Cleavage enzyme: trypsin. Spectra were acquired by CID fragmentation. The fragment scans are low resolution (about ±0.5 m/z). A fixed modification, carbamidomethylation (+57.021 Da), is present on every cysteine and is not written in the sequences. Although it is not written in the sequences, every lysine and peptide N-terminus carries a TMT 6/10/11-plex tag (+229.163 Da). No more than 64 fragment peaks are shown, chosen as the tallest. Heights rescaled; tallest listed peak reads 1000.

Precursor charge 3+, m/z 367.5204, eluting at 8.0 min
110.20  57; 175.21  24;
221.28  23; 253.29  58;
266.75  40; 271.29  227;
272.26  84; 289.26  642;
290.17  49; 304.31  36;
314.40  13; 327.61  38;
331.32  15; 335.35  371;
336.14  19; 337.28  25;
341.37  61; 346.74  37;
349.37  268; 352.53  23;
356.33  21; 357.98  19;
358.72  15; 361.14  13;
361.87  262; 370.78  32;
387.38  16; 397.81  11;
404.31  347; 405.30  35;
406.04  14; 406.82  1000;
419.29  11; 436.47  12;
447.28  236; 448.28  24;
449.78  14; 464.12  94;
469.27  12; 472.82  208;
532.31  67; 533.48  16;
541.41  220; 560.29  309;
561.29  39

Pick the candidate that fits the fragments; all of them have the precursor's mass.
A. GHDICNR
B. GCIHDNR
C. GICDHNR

Candidate B: GCIHDNR. Number of matched b and y ions: 4 for A, 11 for B and 7 for C.

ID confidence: 0.99
Peaks accounted for: 110.20 (Imm-H); 175.21 (y1); 271.29 (y4++ or y2-H2O); 289.26 (y2); 349.37 (b4++); 361.87 (parent-H2O+++); 404.31 (y3); 405.30 (y3 M+1); 406.82 (b5++); 447.28 (b2); 448.28 (b2 M+1); 464.12 (b6++); 532.31 (a3); 541.41 (y4); 560.29 (b3); 561.29 (b3 M+1)